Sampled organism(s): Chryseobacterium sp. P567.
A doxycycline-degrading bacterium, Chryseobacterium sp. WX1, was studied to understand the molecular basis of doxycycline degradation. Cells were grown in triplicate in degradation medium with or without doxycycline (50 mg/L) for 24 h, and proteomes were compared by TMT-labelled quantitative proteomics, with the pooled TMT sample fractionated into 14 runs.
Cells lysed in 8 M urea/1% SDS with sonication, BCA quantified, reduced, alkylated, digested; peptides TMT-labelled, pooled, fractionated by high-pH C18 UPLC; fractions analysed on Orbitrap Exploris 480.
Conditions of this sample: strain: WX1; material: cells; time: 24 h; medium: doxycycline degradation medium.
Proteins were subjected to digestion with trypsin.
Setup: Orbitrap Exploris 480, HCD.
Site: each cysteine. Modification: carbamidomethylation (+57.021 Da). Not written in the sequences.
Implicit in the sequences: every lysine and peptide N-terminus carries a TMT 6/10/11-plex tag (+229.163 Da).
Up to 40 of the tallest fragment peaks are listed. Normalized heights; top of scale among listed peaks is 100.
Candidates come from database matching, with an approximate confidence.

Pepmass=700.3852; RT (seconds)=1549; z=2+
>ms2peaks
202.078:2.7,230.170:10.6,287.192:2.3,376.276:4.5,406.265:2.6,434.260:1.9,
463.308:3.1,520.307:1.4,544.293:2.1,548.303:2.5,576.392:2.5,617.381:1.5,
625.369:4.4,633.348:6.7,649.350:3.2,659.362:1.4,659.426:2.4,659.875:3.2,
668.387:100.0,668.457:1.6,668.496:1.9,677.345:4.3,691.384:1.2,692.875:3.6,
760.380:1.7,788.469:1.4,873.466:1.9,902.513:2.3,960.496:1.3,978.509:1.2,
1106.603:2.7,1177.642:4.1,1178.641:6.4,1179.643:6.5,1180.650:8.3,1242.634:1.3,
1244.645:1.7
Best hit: GFNEM[Oxidation]LSK (probable)
PTMs: oxidation on M5
Molecular formula: C56[13C]8H104N12[15N]2O18S
Calculated monoisotopic mass: 1398.7583 Da
Bonds covered: 7 of 7
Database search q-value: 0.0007
Precursor neutral mass: 1398.756 Da
Residues the ladder does not order: none
Ion assignments: 376.276 (y(1)); 463.308 (y(2)); 576.392 (y(3)); 287.192 (b(1)); 434.260 (b(2)); 548.303 (b(3)); 677.345 (b(4)); 659.426 (y(4)-CH4SO); 788.469 (y(5)-CH4SO); 902.513 (y(6)-CH4SO); 760.380 (b(5)-CH4SO); 873.466 (b(6)-CH4SO); 960.496 (b(7)-CH4SO); 406.265 (a(2)); 520.307 (a(3)); 649.350 (a(4)); 668.387 (precursor-CH4SO(2+)); 691.384 (precursor-H2O(2+)); 230.170 (cleaved tag)